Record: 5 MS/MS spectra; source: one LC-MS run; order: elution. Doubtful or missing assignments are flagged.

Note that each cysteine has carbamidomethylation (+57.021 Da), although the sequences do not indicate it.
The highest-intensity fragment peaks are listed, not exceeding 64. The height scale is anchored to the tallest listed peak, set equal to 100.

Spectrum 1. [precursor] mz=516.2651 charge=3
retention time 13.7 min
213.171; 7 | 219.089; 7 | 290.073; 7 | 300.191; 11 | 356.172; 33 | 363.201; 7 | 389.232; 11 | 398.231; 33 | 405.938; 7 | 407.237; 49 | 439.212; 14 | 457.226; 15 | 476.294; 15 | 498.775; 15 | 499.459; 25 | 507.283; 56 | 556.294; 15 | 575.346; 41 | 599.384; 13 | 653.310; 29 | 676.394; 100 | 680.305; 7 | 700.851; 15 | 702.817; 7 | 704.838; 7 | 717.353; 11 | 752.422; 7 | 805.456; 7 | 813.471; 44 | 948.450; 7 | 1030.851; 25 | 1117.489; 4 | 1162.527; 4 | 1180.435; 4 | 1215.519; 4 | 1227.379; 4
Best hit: LKECCEKPLLEK
Confidence in the match: low, 55%
Interpreted peaks:
653.31  y10++
700.85  b11++
599.38  y5
300.19  y5++
389.23  y3
717.35  y11++

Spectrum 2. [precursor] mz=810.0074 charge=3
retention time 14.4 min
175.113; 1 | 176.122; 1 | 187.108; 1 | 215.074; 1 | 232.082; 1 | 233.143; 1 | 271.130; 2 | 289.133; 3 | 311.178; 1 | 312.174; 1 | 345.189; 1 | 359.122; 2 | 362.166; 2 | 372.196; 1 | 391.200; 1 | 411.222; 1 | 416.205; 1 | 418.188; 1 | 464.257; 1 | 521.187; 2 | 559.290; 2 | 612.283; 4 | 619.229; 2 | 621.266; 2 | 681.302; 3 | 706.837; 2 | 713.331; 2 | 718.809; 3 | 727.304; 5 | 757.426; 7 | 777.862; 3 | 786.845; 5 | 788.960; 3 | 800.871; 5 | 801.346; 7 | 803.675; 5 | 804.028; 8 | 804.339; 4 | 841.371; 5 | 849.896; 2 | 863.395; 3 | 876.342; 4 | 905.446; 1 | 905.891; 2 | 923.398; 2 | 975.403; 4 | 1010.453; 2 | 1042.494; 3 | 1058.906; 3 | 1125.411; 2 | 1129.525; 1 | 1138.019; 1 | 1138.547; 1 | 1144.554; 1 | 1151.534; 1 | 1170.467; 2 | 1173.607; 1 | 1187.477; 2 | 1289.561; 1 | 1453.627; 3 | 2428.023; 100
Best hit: DVDECKEVPDACFNHNGEHR
Confidence in the match: fairly high, 90%
PTMs: only the fixed ones
Formula: C98H146N32O37S2
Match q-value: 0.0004
Interpreted peaks:
727.30  y12++
841.37  y14++
975.40  b8
612.28  y5
804.34  p-NH3+++
876.34  b7
1058.91  b18++
863.40  y7
1453.63  y12
621.27  y10++
1010.45  y8
1170.47  y9
1187.48  b10
187.11  a2
312.17  y2

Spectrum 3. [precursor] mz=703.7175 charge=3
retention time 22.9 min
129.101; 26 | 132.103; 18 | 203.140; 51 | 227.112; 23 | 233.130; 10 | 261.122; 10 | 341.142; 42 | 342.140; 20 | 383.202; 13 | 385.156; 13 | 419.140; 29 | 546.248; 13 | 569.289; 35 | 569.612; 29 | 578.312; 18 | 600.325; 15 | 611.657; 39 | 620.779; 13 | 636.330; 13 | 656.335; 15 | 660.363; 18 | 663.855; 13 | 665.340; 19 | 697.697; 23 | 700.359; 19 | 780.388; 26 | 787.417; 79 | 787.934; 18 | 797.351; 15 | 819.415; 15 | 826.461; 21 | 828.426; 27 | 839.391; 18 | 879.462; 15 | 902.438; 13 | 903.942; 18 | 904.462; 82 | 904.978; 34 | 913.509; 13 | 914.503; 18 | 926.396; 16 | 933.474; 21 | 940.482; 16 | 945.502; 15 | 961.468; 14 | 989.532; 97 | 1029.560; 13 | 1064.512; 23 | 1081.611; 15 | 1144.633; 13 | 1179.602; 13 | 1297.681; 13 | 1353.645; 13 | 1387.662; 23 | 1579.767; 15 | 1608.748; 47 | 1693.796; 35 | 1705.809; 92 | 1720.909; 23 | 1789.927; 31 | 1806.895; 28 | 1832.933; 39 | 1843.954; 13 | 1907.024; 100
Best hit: KLPYYYLSPDRIPNSVAI
Confidence in the match: fairly high, 90%
PTMs: none
Formula: C100H153N23O27
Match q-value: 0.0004
Interpreted peaks:
1907.02  b16
989.53  b17++
904.46  b15++
203.14  y2
1789.93  b15-H2O
828.43  b6
1720.91  b14
132.10  y1
1081.61  y10
600.33  y6
945.50  b16-NH3++

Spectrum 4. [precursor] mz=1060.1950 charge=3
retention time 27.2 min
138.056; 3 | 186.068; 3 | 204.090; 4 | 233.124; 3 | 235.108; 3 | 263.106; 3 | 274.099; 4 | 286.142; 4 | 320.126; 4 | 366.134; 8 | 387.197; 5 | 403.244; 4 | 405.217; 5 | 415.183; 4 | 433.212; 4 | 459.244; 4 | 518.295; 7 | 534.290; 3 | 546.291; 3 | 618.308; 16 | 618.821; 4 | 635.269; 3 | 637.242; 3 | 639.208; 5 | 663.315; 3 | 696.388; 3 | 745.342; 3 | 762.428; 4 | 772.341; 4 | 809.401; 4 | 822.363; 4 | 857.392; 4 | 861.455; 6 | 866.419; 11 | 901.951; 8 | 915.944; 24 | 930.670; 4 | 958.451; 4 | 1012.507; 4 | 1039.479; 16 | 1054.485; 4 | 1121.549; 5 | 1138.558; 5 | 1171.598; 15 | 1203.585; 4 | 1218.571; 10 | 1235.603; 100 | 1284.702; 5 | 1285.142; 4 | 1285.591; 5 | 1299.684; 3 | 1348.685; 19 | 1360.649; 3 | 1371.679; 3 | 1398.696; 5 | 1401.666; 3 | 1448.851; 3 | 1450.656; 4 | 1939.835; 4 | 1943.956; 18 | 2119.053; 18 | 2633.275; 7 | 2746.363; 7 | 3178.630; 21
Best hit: FDGILGM(+15.99)GYPHISVNNVLPVFDNLM(+15.99)QQK
Confidence in the match: fairly high, 90%
PTMs: oxidation on M7 and oxidation on M25
Formula: C143H220N36O42S2
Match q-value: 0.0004
Interpreted peaks:
1235.60  y10
915.94  b17++
1348.69  y11
1943.96  b18
1039.48  y8
618.31  y10++
866.42  b16++
1218.57  y10-NH3
2746.36  y24
518.30  a5
2633.28  y23
1121.55  y9-NH3
1138.56  y9
857.39  b16-H2O++
1012.51  b19-NH3++
286.14  int DGI
320.13  b3
433.21  b4
809.40  b15++
235.11  a2
263.11  b2
546.29  b5

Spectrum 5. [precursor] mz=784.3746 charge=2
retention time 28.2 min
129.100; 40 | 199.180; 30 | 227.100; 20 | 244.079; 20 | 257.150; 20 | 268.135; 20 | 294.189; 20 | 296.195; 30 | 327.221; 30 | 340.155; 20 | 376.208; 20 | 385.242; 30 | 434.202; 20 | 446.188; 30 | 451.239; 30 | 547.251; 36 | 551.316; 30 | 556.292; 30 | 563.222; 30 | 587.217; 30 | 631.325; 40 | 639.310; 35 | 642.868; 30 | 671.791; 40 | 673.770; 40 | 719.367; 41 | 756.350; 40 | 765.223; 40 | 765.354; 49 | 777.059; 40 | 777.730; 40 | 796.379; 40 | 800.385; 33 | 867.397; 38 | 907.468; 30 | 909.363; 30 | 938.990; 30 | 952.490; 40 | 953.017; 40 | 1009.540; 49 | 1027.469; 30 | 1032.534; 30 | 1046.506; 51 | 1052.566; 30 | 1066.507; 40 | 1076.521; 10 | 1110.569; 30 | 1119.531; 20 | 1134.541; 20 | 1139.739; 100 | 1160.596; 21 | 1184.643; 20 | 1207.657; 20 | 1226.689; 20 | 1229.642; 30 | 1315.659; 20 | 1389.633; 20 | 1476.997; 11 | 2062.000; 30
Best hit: unidentified

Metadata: Protein cleavage by trypsin. The measurements were made on TripleTOF 5600.